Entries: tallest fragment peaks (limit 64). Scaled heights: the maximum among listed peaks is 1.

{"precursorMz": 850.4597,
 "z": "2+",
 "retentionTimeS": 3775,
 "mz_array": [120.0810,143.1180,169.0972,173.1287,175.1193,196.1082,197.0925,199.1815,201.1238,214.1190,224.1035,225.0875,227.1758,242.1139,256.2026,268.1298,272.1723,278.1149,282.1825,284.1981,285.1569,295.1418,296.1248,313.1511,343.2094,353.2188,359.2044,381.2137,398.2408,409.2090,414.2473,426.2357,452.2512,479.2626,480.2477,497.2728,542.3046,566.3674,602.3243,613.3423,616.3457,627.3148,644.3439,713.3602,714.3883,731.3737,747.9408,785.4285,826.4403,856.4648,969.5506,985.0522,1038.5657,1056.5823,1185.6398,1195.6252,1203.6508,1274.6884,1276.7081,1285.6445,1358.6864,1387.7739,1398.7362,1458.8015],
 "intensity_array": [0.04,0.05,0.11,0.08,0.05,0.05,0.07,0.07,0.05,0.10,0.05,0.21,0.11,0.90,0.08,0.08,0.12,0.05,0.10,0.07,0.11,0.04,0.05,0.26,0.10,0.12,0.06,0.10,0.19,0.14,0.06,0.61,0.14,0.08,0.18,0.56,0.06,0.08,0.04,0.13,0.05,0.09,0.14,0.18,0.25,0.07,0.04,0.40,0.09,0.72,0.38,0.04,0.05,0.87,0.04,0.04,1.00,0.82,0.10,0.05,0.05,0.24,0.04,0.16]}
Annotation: -
Putative peptide: no peptide assigned
Measured neutral mass: 1698.905 Da

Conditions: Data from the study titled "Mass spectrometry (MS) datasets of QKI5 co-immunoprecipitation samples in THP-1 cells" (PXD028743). The material is from Homo sapiens. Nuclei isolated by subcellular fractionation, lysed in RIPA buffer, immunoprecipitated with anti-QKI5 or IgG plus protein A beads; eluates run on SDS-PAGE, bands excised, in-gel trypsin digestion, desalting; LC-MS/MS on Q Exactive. Peptides were produced with trypsin as the protease. Instrument: Q Exactive (fragmentation by HCD).